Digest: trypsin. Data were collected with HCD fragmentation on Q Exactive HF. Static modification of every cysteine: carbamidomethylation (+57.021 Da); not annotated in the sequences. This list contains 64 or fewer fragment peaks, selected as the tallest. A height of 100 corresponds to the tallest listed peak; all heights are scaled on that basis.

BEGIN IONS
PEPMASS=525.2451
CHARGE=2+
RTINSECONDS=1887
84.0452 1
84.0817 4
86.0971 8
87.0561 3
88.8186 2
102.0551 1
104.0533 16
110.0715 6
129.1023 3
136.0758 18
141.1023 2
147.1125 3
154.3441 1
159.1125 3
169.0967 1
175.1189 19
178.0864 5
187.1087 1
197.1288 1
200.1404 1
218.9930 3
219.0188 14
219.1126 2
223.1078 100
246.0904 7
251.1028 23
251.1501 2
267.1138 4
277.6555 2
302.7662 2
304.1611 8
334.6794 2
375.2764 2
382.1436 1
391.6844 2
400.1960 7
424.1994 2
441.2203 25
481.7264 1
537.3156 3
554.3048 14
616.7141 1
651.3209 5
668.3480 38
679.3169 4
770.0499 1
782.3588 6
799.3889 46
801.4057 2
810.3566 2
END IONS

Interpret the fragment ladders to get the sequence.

The precursor ion at m/z 525.2451 carries charge 2+, so its neutral mass is 1048.476 Da.

With water plus a proton (19.018) as the starting point, the y ladder from the C-terminus reads:
y1 175.1189: +156.1011 = R
y2 304.1611: +129.0422 = E
y3 441.2203: +137.0592 = H
y4 554.3048: +113.0845 = L/I
y5 668.3480: +114.0432 = N
y6 799.3889: +131.0409 = M
From the final y ion to the whole peptide (MH+): 250.09 = a gap consistent with S + Y

b fragments, read from the N-terminus, starting with one proton (1.007):
b2 251.1028: +250.0955 = a gap consistent with S + Y
b3 382.1436: +131.0408 = M

Result: (250.0955 Da)MNLHER, incomplete where a mass is shown. Mass does not tell L from I, so L stands for either.

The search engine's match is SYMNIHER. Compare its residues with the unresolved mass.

Gap 250.0955 -> SY (250.095)
Calculated mass 1048.476 Da; observed 1048.476 Da.

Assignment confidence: high
Peak annotations:
* 175.1189 = y(1)
* 304.1611 = y(2)
* 441.2203 = y(3)
* 554.3048 = y(4)
* 277.6555 = y(4) 2+
* 668.3480 = y(5)
* 334.6794 = y(5) 2+
* 799.3889 = y(6)
* 400.1960 = y(6) 2+
* 481.7264 = y(7) 2+
* 251.1028 = b(2)
* 382.1436 = b(3)
* 651.3209 = y(5)-NH3
* 782.3588 = y(6)-NH3
* 391.6844 = y(6)-NH3 2+
* 223.1078 = a(2)
* 246.0904 = internal MN
* 251.1501 = internal IH
* 84.0452 = imm E-H2O
* 86.0971 = imm L/I
* 87.0561 = imm N
* 102.0551 = imm E
* 104.0533 = imm M
* 110.0715 = imm H
* 136.0758 = imm Y